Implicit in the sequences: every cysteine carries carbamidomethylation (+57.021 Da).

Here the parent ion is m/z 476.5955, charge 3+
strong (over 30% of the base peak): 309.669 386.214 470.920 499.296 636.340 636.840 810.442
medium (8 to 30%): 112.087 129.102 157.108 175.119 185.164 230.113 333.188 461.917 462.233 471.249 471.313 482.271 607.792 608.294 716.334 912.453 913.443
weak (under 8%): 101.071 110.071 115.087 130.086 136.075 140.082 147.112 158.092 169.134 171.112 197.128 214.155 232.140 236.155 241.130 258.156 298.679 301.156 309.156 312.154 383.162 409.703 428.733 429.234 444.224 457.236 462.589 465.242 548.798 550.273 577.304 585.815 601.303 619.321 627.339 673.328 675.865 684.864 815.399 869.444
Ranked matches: {"RTQIPVDRETGR": 0.99}
Modifications: none; Elemental formula: C58H102N22O20; Calculated monoisotopic mass: 1426.7641 Da; Precursor mass error: +0.4 ppm; Precursor neutral mass: 1426.765 Da; Order not shown by the fragments: V6-D7
Peaks accounted for:
* 101.071 = Q immonium
* 112.087 = R-NH3 immonium
* 157.108 = y1-H2O+
* 158.092 = y1-NH3+
* 169.134 = internal PV-CO
* 175.119 = y1+
* 197.128 = internal PV
* 230.113 = internal TQ
* 232.140 = y2+
* 241.130 = b2-NH3+
* 258.156 = b2+
* 298.679 = b5++
* 301.156 = y5-NH3++
* 309.669 = y5++
* 312.154 = internal PVD
* 333.188 = y3+
* 386.214 = b3+
* 444.224 = y4-H2O+
* 462.233 = y4+
* 465.242 = y8++
* 470.920 = p-NH3+++
* 482.271 = b4-NH3+
* 499.296 = b4+
* 577.304 = y10-NH3++
* 585.815 = y10++
* 601.303 = y5-NH3+
* 627.339 = b11++
* 636.340 = y11++
* 636.840 = y11++ iso1
* 716.334 = y6-NH3+
* 810.442 = b7+
* 815.399 = y7-NH3+
* 912.453 = y8-NH3+

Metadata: Stable isotope probing with 13C-bicarbonate combined with metaproteomics was used to follow carbon transfer from the cyanobacterium Candidatus Phormidium alkaliphilum to heterotrophic members of an alkaliphilic soda-lake consortium. Cultures from a stirred photobioreactor received 2% 13C bicarbonate under a 16:8 h light:dark cycle. Samples were taken initially and at the end of each day and night over two days. Conditions of this sample: organism: cyanobacterial consortium (Candidatus Phormidium alkaliphilum with heterotrophic bacteria); material: cell pellet; treatment: 13C-bicarbonate (2% 13C); setting: stirred photobioreactor, 16:8 h light:dark. Protease: trypsin. Instrument: Q Exactive (fragmentation by HCD).